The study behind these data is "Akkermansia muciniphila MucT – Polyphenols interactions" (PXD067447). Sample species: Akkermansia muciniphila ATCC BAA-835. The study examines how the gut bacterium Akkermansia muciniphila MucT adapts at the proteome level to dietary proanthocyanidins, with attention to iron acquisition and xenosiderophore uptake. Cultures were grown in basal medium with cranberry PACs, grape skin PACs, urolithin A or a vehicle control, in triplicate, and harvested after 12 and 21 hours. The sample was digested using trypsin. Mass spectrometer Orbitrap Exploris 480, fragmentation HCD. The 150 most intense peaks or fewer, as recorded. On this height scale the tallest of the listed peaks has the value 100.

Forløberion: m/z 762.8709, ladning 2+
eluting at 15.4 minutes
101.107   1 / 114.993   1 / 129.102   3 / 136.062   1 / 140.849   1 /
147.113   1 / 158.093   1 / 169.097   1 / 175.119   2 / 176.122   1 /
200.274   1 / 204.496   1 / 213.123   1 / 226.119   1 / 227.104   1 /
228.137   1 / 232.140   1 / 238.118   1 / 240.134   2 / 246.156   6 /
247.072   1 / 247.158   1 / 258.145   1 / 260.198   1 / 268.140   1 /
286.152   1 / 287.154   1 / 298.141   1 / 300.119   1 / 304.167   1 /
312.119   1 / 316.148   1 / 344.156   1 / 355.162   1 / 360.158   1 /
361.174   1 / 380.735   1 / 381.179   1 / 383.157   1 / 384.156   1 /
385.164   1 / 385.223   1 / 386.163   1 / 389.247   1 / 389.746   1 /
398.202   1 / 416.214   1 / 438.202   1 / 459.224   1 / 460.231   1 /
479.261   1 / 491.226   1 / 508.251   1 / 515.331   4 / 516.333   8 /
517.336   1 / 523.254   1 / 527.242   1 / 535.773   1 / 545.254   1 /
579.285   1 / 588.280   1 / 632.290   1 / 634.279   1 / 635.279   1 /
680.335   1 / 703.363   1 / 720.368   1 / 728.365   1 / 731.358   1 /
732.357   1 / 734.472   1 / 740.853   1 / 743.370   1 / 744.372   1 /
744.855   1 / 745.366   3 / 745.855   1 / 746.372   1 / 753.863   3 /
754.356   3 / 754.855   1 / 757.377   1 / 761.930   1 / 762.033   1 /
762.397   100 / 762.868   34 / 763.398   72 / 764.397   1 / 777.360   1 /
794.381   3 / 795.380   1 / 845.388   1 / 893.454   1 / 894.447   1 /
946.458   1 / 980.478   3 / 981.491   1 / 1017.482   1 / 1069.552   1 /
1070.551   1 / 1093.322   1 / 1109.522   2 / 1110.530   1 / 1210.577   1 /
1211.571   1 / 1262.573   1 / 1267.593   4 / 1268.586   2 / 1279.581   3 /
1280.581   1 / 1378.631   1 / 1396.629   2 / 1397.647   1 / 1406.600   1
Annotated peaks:
175.119: y1 +R
246.156: y2 +A
508.251: y4 +FD
579.285: y5 +A
680.335: y6 +T
794.381: y7 +N
893.454: y8 +V
980.478: y9 +S
1109.522: y10 +E
1210.577: y11 +T
1267.593: y12 +G
1396.629: y13 +E
258.145: b2 +KE
416.214: b4 +GT
545.254: b5 +E
632.290: b6 +S
731.358: b7 +V
845.388: b8 +N
946.458: b9 +T
1017.482: b10 +A
1279.581: b12 +FD
158.093: y1-NH3
344.156: y3-NH3
491.226: y4-NH3
777.360: y7-NH3
1378.631: y13-H2O
240.134: b2-H2O
298.141: b3-NH3
398.202: b4-H2O
527.242: b5-H2O
101.107: a1
703.363: a7
753.863: prec-H2O^2
754.356: prec-NH3^2
762.868: prec^2
316.148: internal ESV
176.122: y1+i
247.158: y2+i
732.357: b7+i
754.855: prec-NH3^2+i
795.380: y7+i
1110.530: y10+i
1211.571: y11+i
1268.586: y12+i
1280.581: b12+i
Sequence: KEGTESVNTAFDAR [confident]
PTMs: none | Formula: C63H101N19O25 | Share of listed intensity explained: 28% | Protein's organism: Akkermansia muciniphila